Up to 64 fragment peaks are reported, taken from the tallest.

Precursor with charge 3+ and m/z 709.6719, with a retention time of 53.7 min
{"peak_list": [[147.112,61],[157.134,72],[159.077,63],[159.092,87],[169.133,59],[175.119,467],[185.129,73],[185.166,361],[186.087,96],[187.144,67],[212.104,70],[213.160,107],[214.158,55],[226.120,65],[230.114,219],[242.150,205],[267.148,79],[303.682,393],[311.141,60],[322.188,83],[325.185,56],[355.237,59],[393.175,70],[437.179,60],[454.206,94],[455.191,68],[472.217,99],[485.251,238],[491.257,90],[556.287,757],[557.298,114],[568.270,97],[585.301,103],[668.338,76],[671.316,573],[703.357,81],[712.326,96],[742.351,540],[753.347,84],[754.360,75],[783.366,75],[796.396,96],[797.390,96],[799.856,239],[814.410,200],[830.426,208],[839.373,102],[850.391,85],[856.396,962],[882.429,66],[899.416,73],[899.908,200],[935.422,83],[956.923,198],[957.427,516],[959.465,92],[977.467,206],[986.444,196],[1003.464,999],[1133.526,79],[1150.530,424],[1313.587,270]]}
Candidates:
#1 AGANSAITQYFFNADAYFR (99%)
Error: +3.8 ppm
Share of listed intensity explained: 65%
Bond coverage: 12 of 18
Peak annotations: [(157.134, "internal AI-CO"), (159.077, "internal SA"), (175.119, "y1"), (185.129, "internal AI"), (186.087, "internal AN"), (212.104, "internal TQ-H2O"), (230.114, "internal TQ"), (311.141, "internal YF"), (322.188, "y2"), (393.175, "internal TQY"), (454.206, "b6-H2O"), (455.191, "b6-NH3"), (472.217, "b6"), (485.251, "y3"), (556.287, "y4"), (568.270, "b7-NH3"), (585.301, "b7"), (668.338, "b8-H2O"), (671.316, "y5"), (712.326, "y11-H2O^2"), (742.351, "y6"), (796.396, "b9-H2O"), (814.410, "b9"), (839.373, "y7-NH3"), (856.396, "y7"), (959.465, "b10-H2O"), (977.467, "b10"), (986.444, "y8-NH3"), (1003.464, "y8"), (1150.530, "y9"), (1313.587, "y10")]

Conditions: This sample is of Burkholderia sp. H5.7(2011) origin. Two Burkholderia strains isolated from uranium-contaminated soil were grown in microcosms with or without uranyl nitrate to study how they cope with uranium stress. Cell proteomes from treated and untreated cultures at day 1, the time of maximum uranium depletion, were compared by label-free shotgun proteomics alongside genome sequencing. The sample: strain: SRS-46; genome: SAMN08567954; material: cells; treatment: untreated (no uranium); dose: 0 µM uranium; time: 1 day; medium: 4 M medium with 0.04% yeast extract. Digest: trypsin. The instrument in this experiment was Q Exactive.